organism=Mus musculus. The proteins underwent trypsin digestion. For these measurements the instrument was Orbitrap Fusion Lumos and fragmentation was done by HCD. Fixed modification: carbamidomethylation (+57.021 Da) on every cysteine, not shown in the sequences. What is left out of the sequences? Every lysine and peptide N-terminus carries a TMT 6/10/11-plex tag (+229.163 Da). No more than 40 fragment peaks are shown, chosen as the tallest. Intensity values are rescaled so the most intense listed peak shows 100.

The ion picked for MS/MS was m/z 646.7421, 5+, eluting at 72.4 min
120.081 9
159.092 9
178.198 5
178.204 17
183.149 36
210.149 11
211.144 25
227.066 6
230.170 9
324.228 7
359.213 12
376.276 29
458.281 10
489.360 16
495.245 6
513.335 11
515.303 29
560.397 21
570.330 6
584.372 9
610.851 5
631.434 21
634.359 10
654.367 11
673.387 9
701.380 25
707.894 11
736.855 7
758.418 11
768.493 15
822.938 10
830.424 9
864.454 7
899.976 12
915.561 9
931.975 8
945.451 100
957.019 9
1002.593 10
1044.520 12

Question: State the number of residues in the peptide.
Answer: Number of residues: 25.

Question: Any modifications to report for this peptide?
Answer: Yes - oxidation on M12.

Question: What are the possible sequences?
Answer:
- EVGWEDVPIIAM(ox)ETFGAHSFHAAIK (confidence 99%)

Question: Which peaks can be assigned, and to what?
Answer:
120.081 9 Imm-F
159.092 9 Imm-W
178.198 5 ?
178.204 17 ?
183.149 36 PI-CO internal
210.149 11 ?
211.144 25 PI internal
227.066 6 ?
230.170 9 cleaved tag
324.228 7 PII internal
359.213 12 b1
376.276 29 y1
458.281 10 b2
489.360 16 y2
495.245 6 ?
513.335 11 ?
515.303 29 b3
560.397 21 y3
570.330 6 y8 2+
584.372 9 ?
610.851 5 ?
631.434 21 y4
634.359 10 y10 2+
654.367 11 ?
673.387 9 a4
701.380 25 b4
707.894 11 y11 2+
736.855 7 ?
758.418 11 y12 2+
768.493 15 y5
822.938 10 y13 2+
830.424 9 b5
864.454 7 ?
899.976 12 y15-CH4SO 2+
915.561 9 y6
931.975 8 y15 2+
945.451 100 b6
957.019 9 ?
1002.593 10 y7
1044.520 12 b7

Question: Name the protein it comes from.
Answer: L-serine dehydratase/L-threonine deaminase (Sds, Q8VBT2), residues 182 to 206.

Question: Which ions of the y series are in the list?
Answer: y1, y2, y3, y4, y5, y6, y7, y8, y10, y11, y12, y13 and y15.

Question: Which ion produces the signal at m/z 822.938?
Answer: The peak at m/z 822.938 is y13 2+: the last 13 residues (ETFGAHSFHAAIK), charge 2+.